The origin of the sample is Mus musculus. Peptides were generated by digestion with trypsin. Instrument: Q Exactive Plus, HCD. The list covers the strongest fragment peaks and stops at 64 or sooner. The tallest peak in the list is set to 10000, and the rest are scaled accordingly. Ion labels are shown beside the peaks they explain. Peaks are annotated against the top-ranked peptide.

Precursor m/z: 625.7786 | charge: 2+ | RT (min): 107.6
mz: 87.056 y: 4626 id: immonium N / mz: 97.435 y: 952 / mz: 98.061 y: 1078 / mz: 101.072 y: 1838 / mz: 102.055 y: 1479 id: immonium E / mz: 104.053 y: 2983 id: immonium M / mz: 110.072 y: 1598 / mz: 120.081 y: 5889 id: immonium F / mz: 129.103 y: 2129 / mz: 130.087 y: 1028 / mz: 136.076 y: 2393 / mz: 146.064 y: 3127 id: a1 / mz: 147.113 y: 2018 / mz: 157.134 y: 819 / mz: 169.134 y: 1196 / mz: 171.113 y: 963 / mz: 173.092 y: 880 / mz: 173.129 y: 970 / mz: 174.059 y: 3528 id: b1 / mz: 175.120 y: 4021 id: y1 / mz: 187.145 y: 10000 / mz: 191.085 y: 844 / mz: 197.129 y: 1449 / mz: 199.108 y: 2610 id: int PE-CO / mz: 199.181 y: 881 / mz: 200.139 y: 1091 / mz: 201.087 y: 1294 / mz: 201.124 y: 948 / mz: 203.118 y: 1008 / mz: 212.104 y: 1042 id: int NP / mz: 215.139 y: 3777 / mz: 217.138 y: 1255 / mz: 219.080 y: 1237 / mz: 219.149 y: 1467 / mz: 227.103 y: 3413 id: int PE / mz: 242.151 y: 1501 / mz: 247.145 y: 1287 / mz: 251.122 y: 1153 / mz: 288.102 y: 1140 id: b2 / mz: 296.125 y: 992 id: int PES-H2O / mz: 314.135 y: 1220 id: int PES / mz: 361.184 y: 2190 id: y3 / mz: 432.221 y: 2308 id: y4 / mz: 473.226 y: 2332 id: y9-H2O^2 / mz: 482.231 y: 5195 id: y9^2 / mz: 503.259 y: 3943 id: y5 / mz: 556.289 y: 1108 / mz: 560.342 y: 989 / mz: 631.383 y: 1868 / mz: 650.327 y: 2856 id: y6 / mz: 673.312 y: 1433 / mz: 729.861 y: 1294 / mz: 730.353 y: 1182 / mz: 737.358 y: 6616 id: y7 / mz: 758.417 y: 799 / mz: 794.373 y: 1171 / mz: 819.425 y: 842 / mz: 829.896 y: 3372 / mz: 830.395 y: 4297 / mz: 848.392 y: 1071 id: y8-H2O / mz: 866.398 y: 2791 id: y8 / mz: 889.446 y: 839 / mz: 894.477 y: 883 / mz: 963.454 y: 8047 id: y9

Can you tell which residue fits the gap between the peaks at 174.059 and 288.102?
The observed gap, 114.043, agrees with the residue mass of asparagine (N), 114.043.

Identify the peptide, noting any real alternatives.
[+42.0106]-MNPESFAAGER - high

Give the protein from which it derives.
O-phosphoseryl-tRNA(Sec) selenium transferase (Sepsecs, Q6P6M7), residues 1 to 11.